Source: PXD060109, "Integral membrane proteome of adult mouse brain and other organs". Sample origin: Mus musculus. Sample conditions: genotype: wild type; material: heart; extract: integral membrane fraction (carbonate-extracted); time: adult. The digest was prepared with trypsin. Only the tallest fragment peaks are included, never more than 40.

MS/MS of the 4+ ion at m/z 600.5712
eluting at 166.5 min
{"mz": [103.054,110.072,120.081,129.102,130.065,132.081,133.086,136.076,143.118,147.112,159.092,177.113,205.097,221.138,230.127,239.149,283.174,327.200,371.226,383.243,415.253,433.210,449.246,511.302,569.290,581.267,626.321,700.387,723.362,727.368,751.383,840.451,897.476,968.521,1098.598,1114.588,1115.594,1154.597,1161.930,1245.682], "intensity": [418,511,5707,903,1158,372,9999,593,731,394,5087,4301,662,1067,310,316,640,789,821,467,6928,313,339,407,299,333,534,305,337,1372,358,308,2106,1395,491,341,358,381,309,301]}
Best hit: FGLDLKLEDTLWAGLTDQHVK 99%
Molecular formula: C110H171N27O33 | Calculated mass: 2398.2533 Da | Precursor error: +1.0 ppm | Intensity explained: 42% | Cleavages seen: 11 of 20 | Protein: 3-ketoacyl-CoA thiolase, mitochondrial (Acaa2, Q8BWT1) | Residues: 138-158 | Protein's organism: Mus musculus | Order taken from the database: F1-G2, L3-D4, L5-L11, H19-V20
Annotated peaks:
| m/z | ion |
|---|---|
| 120.081 | immonium F |
| 159.092 | immonium W |
| 897.476 | y8 |
| 968.521 | y9 |
| 727.368 | y6 |
| 129.102 | y1-H2O |
| 205.097 | b2 |
| 626.321 | y5 |
| 110.072 | immonium H |
| 383.243 | y3 |
| 511.302 | y4 |
| 147.112 | y1 |
| 1154.597 | y10 |
| 1115.594 | b10-H2O isotope |
| 1114.588 | b10-H2O |
| 449.246 | y8++ |
| 433.210 | b4 |
| 840.451 | y7 |
| 1245.682 | b11 |
| 569.290 | y10-NH3++ |